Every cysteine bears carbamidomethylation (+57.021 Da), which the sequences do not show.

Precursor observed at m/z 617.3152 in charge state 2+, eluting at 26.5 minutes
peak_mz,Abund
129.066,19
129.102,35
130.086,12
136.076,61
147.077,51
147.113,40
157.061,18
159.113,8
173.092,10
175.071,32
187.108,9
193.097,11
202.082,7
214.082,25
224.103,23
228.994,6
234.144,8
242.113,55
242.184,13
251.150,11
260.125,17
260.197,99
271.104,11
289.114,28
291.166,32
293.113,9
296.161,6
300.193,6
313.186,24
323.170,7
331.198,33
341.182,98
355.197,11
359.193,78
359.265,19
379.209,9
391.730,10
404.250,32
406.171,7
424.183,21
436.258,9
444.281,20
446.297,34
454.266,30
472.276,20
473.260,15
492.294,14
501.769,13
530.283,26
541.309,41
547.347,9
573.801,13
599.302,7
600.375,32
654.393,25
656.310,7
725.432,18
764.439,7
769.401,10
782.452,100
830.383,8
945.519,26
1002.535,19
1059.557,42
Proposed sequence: SSGGYGALHLGSK (confidence 0.99)
Formula: C53H84N16O18
Precursor mass error: +0.7 ppm
Share of listed intensity explained: 51%
Bonds covered: 12 of 12
Order not shown by the fragments: none
Marked peaks: 129.066 -> int(GA), 129.102 -> y1-H2O, 130.086 -> y1-NH3, 136.076 -> immonium Y, 147.077 -> a2, 147.113 -> y1, 157.061 -> b2-H2O, 175.071 -> b2, 202.082 -> int(SGG), 214.082 -> b3-H2O, 234.144 -> y2, 251.150 -> int(LH), 271.104 -> b4-H2O, 289.114 -> b4, 291.166 -> y3, 379.209 -> int(GALH), 391.730 -> y8(2+), 404.250 -> y4, 473.260 -> y9(2+), 501.769 -> y10(2+), 530.283 -> y11(2+), 541.309 -> y5, 573.801 -> y12(2+), 654.393 -> y6, 725.432 -> y7, 764.439 -> y8-H2O, 782.452 -> y8, 830.383 -> b9, 945.519 -> y9, 1002.535 -> y10, 1059.557 -> y11

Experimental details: Recorded for this sample: organism: Metallosphaera javensis; material: whole cells; treatment: none (host monoculture). Protein cleavage by trypsin. Mass spectrometer: Orbitrap Exploris 480. Fragmentation method: HCD.